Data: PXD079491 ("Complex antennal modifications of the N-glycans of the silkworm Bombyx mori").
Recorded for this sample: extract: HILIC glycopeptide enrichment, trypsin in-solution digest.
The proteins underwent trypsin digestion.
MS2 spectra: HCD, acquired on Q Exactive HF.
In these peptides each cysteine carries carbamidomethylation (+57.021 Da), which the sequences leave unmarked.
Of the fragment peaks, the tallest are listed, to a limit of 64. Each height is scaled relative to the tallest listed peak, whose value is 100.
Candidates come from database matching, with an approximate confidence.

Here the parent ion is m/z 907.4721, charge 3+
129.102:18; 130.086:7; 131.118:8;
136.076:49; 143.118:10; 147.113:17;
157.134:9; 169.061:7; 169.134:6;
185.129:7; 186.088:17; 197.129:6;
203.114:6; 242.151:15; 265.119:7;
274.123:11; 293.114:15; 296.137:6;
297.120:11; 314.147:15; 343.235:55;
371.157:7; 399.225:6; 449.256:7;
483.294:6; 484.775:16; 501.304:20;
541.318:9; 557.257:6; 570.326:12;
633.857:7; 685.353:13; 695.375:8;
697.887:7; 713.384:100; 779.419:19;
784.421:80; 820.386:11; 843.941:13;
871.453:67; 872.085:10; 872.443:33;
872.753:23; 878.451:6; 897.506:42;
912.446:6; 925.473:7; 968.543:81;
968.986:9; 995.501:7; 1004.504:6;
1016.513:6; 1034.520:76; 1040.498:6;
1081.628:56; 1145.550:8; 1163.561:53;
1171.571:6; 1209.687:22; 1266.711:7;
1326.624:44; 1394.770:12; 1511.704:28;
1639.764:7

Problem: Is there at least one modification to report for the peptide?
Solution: No, there is none to report.

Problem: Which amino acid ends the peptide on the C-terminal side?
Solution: K = lysine.

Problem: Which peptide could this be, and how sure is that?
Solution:
  KVDNIDVLAIQGQYEYSAPDGTPVK (99%)

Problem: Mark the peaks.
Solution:
m/z 713.384: y7
m/z 968.543: b9
m/z 784.421: b7
m/z 1034.520: y10
m/z 871.453: y9
m/z 1081.628: b10
m/z 343.235: y3
m/z 1163.561: y11
m/z 136.076: imm(Y)
m/z 1326.624: y12
m/z 897.506: b8
m/z 1511.704: y14
m/z 1209.687: b11
m/z 501.304: y5
m/z 779.419: b14++
m/z 129.102: y1-H2O
m/z 147.113: y1
m/z 186.088: internal QG
m/z 484.775: b9++
m/z 314.147: internal QGQ
m/z 293.114: internal YE
m/z 242.151: y5-H2O++
m/z 843.941: b15++
m/z 685.353: b6
m/z 1394.770: b13
m/z 570.326: b5
m/z 820.386: y15++
m/z 157.134: internal LA-CO
m/z 541.318: b10++
m/z 968.986: b17++
m/z 1145.550: y11-H2O
m/z 695.375: y7-H2O
m/z 697.887: b13++
m/z 185.129: internal LA
m/z 449.256: b8++
m/z 633.857: b12++
m/z 371.157: internal SAPD
m/z 265.119: internal YE-CO
m/z 1266.711: b12
m/z 130.086: y1-NH3
m/z 925.473: b16++
m/z 1639.764: y15
m/z 995.501: b18-H2O++
m/z 1004.504: b18++
m/z 1016.513: y10-H2O
m/z 912.446: y17++
m/z 197.129: internal PV
m/z 483.294: y5-H2O
m/z 169.134: internal PV-CO
m/z 399.225: internal DVLA

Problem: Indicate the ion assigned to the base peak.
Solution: m/z 713.384, ion y7, the last 7 residues (PDGTPVK), charge 1+.

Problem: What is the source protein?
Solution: Putative cuticle protein (BmorCPR42, C0H6N4), residues 88 to 112.